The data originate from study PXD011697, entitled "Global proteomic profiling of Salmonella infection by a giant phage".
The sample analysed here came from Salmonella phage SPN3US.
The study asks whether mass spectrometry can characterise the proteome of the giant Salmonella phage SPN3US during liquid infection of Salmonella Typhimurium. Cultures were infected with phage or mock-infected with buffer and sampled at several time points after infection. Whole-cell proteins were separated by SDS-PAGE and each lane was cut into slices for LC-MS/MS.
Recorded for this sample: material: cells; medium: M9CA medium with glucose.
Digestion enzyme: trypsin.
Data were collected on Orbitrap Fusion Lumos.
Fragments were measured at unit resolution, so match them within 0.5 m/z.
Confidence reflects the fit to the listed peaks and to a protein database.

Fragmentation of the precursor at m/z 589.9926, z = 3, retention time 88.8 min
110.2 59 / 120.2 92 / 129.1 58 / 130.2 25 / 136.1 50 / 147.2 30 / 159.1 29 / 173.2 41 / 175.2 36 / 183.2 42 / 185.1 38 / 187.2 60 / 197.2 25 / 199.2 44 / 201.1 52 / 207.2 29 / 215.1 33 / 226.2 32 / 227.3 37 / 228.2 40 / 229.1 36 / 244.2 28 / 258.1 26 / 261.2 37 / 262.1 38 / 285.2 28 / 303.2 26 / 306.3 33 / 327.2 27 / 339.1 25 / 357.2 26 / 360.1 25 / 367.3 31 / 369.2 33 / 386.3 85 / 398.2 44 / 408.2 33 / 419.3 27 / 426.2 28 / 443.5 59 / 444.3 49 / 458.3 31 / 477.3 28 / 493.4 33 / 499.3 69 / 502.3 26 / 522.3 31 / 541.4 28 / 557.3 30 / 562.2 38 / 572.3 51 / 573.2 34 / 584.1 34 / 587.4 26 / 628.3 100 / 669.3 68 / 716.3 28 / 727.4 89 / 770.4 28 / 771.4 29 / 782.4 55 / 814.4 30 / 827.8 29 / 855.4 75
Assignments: 175.2 [y1 +R], 386.3 [y3 +PN], 499.3 [y4 +L], 628.3 [y5 +E], 727.4 [y6 +V], 855.4 [y7 +Q], 201.1 [b2 +VT], 557.3 [b6], 814.4 [b8 +EQ], 183.2 [b2-H2O], 426.2 [b5-H2O], 173.2 [a2], 244.2 [a3], 584.1 [parent-H2O+++]
Suggested sequence: VTATAIEQVQVELPNR
Match confidence: 99%
Precursor mass error: +1.9 ppm
Matched intensity: 29%
Cleavages seen: 9 of 15
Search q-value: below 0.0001
Neutral mass: 1766.956 Da